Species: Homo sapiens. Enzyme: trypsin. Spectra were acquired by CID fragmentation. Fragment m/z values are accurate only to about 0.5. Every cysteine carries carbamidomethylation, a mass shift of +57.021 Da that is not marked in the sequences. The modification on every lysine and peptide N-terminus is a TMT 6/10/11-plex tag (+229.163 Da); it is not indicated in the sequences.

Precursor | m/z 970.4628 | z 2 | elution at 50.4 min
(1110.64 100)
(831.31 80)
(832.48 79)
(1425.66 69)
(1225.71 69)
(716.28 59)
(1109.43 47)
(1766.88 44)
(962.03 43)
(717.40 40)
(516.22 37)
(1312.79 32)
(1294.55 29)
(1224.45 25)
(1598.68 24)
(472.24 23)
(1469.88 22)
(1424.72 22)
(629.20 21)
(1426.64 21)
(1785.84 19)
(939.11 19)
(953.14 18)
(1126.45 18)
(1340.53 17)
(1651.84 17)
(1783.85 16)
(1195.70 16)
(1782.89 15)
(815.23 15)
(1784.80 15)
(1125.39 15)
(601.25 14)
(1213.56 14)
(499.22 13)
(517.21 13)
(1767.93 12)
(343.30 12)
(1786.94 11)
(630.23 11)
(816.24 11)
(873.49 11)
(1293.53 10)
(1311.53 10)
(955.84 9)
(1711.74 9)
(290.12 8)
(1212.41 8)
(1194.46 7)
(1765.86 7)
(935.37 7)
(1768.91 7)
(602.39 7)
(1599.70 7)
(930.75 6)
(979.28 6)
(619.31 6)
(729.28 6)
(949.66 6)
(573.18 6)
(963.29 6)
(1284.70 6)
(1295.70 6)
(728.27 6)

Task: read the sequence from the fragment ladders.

Precursor: m/z 970.4628; charge: 2+; neutral mass: 1938.911 Da.

The y series goes from the C-terminus, and its starting value is water plus a proton (19.018):
y2 290.12: +271.10 = possibly D + R
y4 516.22: +226.10 = possibly E + P, or L/I + L/I
y5 629.20: +112.98 = L/I
y6 728.27: +99.07 = V
y7 815.23: +86.96 = S
y9 1109.43: +294.20 = possibly F + F, or F + M(+15.99), or M + Y, or M(+15.99) + M(+15.99)
y10 1224.45: +115.02 = D
Going from the last y ion to the whole peptide (MH+): 715.47 = possibly E + K(+229.16), after taking off the terminal +229.16

b series from the N-terminal end, starting value H+ (1.007):
b1 343.30: +342.29 = L/I with the terminal +229.16
b2 472.24: +128.94 = E
b3 601.25: +129.01 = E
b4 716.28: +115.03 = D
b5 831.31: +115.03 = D
b7 1125.39: +294.08 = possibly F + F, or F + M(+15.99), or M + Y, or M(+15.99) + M(+15.99)
b8 1212.41: +87.02 = S
b9 1311.53: +99.12 = V
b10 1424.72: +113.19 = L/I
b 1765.86: +341.14 = a gap, left open
MH+ minus water minus the last b ion: 156.05 = R

Between the cleavages of b 1765.86 and y 290.12, by the precursor mass: 115.05 = D

Sequence with mass gaps: LEEDD[gap 294.08]SVL[gap 226.10]DR. Read L as L or I.

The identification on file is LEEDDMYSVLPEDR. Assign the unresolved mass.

- MY: calculated 294.104, observed 294.08
- PE: calculated 226.095, observed 226.10
The peptide's calculated mass is 1938.908 Da.

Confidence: 99%
Matched peaks: 290.12 y2; 516.22 y4; 629.20 y5; 728.27 y6; 815.23 y7; 1109.43 y9; 1224.45 y10; 343.30 b1; 472.24 b2; 601.25 b3; 716.28 b4; 831.31 b5; 1125.39 b7; 1212.41 b8; 1311.53 b9; 1424.72 b10; 1765.86 b13; 499.22 y4-NH3; 1194.46 b8-H2O; 1293.53 b9-H2O; 573.18 a3; 517.21 y4+i; 602.39 b3+i; 630.23 y5+i